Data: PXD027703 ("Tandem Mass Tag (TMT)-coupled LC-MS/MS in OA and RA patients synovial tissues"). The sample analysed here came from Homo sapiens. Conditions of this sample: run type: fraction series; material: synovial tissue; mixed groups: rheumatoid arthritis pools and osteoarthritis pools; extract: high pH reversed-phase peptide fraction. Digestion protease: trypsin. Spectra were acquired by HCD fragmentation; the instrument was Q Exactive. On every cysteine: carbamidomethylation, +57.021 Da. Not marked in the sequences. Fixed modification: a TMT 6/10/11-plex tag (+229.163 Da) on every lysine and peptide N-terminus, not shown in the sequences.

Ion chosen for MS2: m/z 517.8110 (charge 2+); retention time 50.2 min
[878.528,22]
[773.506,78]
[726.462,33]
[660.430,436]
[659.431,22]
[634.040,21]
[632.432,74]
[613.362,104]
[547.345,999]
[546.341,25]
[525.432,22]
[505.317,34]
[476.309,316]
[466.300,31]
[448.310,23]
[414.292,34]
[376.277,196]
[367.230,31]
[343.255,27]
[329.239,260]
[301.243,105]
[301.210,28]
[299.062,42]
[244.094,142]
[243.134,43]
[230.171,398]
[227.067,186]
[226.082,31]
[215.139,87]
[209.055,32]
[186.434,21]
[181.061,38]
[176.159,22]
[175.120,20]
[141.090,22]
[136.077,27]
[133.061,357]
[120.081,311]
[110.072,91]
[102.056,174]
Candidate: VFAILEN (prob. 98%)
PTMs: only the fixed ones
Molecular formula: C46[13C]4H80N9[15N]O13
Precursor mass error: +6.1 ppm
Intensity explained: 77%
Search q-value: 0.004
Precursor neutral mass: 1033.607 Da
Termini: one end was not made by the enzyme
Order not fixed by the main ion series: none
Ion assignments: 133.061 y1, 329.239 b1, 476.309 b2, 547.345 b3, 660.430 b4, 773.506 b5, 244.094 y2-H2O, 301.243 a1, 448.310 a2, 632.432 a4, 215.139 LE-CO internal, 243.134 LE internal, 102.056 E immonium, 120.081 F immonium, 230.171 cleaved tag